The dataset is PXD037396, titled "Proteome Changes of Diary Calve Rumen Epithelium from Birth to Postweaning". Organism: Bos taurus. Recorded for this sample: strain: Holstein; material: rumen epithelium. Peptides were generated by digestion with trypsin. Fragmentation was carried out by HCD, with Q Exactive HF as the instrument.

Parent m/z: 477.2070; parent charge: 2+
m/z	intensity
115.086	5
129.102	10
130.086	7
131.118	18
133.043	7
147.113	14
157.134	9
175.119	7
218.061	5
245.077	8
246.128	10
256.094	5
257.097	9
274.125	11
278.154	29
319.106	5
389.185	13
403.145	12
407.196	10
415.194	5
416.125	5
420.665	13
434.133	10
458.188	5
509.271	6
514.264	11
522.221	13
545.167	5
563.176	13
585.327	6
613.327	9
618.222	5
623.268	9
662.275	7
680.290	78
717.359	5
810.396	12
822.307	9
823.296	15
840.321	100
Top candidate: IC(cam)GTDEMK [0.99]
PTMs: carbamidomethylation on C2; Monoisotopic mass: 952.3994 Da; Bond coverage: 7 of 7; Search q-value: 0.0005; Precursor neutral mass: 952.399 Da; Order not shown by the fragments: none
Annotated peaks:
147.113 → y1
278.154 → y2
407.196 → y3
522.221 → y4
623.268 → y5
680.290 → y6
840.321 → y7
420.665 → y7²⁺
274.125 → b2
129.102 → y1-H2O
130.086 → y1-NH3
389.185 → y3-H2O
662.275 → y6-H2O
822.307 → y7-H2O
823.296 → y7-NH3
246.128 → a2
218.061 → C(cam)G internal
245.077 → DE internal
319.106 → C(cam)GT internal
403.145 → GTDE internal
434.133 → C(cam)GTD internal
133.043 → immonium C(cam)